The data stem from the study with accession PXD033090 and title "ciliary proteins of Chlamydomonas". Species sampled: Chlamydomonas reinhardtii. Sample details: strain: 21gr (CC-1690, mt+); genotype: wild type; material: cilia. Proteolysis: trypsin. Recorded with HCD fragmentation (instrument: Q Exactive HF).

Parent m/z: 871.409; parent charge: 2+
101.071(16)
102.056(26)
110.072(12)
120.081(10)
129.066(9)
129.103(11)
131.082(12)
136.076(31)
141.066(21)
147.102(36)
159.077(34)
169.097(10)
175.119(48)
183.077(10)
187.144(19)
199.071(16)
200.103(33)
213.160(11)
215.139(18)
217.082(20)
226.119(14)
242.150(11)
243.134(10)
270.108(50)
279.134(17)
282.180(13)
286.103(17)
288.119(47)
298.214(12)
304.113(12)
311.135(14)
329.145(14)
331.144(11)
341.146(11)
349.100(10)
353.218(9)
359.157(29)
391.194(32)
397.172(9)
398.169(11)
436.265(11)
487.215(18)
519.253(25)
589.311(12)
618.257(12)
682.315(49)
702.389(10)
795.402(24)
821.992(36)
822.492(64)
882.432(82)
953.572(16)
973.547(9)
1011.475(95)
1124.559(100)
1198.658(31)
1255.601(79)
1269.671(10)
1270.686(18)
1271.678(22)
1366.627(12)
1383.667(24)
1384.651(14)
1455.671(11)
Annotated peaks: 175.119: y1 | 391.194: y3 | 519.253: y4 | 682.315: y5 | 795.402: y6 | 882.432: y7 | 1011.475: y8 | 1124.559: y9 | 1255.601: y10 | 1383.667: y11 | 159.077: b2 | 288.119: b3 | 359.157: b4 | 487.215: b5 | 618.257: b6 | 1366.627: y11-17 | 141.066: b2-18 | 270.108: b3-18 | 341.146: b4-18 | 131.082: a2 | 199.071: internal SE-18 | 200.103: internal AQ | 215.139: internal LE-28 | 217.082: internal SE | 243.134: internal LE | 311.135: internal EAQ-18 | 329.145: internal EAQ | 331.144: internal AQM | 101.071: imm. Q | 102.056: imm. E | 136.076: imm. Y
Best hit: ASEAQMLESLYQSER (99%)
Modified residues: none; Elemental formula: C72H116N20O28S; Theoretical neutral mass: 1740.7989 Da; Explained intensity: 66%; Source protein: Meiosis-specific nuclear structural protein 1 (CHLRE_17g737100v5, A0A2K3CRG7); Protein's organism: Chlamydomonas reinhardtii